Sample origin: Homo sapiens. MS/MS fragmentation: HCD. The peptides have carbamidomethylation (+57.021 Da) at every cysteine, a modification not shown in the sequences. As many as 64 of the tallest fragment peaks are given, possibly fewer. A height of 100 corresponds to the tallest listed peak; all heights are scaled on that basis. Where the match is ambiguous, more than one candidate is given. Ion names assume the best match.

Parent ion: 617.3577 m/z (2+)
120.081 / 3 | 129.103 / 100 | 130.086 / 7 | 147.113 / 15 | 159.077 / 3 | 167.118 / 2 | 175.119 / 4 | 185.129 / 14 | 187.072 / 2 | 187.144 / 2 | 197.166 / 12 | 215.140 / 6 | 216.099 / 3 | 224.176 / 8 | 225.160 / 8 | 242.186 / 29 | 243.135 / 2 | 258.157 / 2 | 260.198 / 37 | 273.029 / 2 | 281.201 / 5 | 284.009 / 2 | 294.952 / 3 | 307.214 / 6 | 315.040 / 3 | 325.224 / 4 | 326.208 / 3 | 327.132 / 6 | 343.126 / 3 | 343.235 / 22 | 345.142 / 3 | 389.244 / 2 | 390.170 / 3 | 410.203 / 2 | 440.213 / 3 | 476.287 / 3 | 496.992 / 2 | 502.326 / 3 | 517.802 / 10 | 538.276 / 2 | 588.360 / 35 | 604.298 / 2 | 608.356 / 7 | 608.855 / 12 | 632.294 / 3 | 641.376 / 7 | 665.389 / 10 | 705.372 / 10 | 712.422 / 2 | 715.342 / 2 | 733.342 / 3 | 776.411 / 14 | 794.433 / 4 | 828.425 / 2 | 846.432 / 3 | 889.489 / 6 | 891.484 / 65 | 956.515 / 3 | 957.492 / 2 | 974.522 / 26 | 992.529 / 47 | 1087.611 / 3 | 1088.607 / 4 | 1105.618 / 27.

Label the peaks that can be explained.
ion	m/z
y1-H2O	129.103
y1-NH3	130.086
y1	147.113
LT-CO internal	187.144
LT internal	215.140
b2-H2O	224.176
b2-NH3	225.160
b2	242.186
LE internal	243.135
y2	260.198
b3-H2O	325.224
b3-NH3	326.208
b3	343.235
y3	389.244
y4	502.326
parent-H2O++	608.356
PEYLE internal	632.294
y5	665.389
y6	794.433
y7	891.484
b8-H2O	956.515
b8-NH3	957.492
b8	974.522
y8	992.529
b9	1087.611
b9 isotope	1088.607
y9	1105.618

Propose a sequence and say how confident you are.
KLTPEYLELK, 0.99

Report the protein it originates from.
Erlin-1 (ERLIN1, O75477), residues 277 to 286.

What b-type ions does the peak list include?
b2, b3, b8 and b9.

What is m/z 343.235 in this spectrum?
Assignment for m/z 343.235: b3, i.e. the first 3 residues (KLT), charge 1+.

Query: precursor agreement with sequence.
The calculated value is m/z 617.3581, and the resulting error is -0.6 ppm.